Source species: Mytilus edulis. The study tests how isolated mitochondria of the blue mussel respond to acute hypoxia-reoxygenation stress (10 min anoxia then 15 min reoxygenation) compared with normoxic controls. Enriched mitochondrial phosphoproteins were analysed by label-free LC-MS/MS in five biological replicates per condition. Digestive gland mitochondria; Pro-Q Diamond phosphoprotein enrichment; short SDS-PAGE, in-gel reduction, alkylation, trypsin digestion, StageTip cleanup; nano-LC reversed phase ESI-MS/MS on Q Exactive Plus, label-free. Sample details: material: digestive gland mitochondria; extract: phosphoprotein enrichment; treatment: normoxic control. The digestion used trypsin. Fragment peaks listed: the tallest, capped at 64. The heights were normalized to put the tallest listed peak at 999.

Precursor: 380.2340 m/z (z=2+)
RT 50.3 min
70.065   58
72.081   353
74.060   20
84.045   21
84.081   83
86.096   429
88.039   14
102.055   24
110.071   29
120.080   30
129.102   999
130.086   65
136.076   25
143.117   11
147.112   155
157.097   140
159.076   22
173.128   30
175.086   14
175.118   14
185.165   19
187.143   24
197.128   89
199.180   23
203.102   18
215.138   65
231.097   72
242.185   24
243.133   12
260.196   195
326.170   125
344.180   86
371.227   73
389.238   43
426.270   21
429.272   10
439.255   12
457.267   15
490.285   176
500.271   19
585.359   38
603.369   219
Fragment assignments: 147.112 is y1, 260.196 is y2, 389.238 is y3, 490.285 is y4, 603.369 is y5, 157.097 is b2, 371.227 is b4, 500.271 is b5, 130.086 is y1-NH3, 585.359 is y5-H2O, 129.102 is a2, 242.185 is a3, 187.143 is int LT-CO, 197.128 is int LT-H2O, 203.102 is int TE-CO, 215.138 is int LT, 231.097 is int TE, 243.133 is int EL, 326.170 is int LTE-H2O, 344.180 is int LTE, 457.267 is int LTEL, 72.081 is immonium V, 74.060 is immonium T, 84.045 is immonium E-H2O, 84.081 is immonium K-NH3, 86.096 is immonium L/I, 102.055 is immonium E
Best hit: GVLTELK - almost certain, 99%
PTMs: none
Formula: C34H62N8O11
Theoretical neutral mass: 758.4538 Da
Bond coverage: 5 of 6
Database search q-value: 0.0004
Order taken from the database: G1-V2